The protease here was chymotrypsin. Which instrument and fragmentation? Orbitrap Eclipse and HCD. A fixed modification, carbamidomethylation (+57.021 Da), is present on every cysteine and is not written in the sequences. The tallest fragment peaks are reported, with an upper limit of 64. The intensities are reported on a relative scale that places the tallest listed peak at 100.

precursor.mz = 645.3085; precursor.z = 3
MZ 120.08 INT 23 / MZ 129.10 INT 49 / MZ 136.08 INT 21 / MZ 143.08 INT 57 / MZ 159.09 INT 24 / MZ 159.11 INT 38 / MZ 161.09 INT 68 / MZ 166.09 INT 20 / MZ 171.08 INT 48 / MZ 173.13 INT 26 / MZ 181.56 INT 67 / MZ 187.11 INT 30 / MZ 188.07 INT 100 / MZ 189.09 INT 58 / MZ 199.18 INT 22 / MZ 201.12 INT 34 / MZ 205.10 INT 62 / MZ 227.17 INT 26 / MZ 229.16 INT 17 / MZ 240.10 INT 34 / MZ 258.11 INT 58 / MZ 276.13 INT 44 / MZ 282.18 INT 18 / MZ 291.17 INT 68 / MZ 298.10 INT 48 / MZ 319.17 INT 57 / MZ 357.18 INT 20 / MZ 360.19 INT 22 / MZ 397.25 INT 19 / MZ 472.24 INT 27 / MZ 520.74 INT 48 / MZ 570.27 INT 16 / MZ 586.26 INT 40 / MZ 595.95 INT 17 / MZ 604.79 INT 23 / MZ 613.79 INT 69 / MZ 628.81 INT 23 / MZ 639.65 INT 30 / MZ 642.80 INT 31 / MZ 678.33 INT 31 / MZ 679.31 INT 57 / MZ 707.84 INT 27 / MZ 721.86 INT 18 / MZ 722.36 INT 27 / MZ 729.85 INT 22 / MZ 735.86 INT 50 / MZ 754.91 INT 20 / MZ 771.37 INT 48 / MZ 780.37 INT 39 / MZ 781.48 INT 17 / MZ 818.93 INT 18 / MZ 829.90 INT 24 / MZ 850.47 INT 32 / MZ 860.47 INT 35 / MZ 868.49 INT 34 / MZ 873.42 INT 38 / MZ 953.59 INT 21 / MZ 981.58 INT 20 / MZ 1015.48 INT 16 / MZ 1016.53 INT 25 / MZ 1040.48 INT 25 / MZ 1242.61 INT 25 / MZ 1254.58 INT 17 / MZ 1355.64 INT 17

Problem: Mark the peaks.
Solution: 205.10 = y1 +W, 276.13 = y2 +A, 1015.48 = y8, 1242.61 = y10 +NL, 729.85 = y12++ +SE, 780.37 = y13++ +T, 873.42 = y15++ +SV, 189.09 = b2 +ST, 707.84 = b13++, 829.90 = b15++ +ML, 771.37 = y13-H2O++, 171.08 = b2-H2O, 258.11 = b3-H2O, 357.18 = b4-H2O, 161.09 = a2, 159.09 = imm(W)

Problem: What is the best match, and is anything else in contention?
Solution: {"STSVTSENLSRHDMLAW": "very high"}

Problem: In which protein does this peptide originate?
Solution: Microtubule-associated protein RP/EB family member 3 (MAPRE3, Q9UPY8), residues 7 to 23.

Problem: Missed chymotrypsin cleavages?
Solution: The enzyme failed to cut after L9 and L15, giving a count of 2.

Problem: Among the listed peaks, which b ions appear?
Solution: b2, b13 and b15.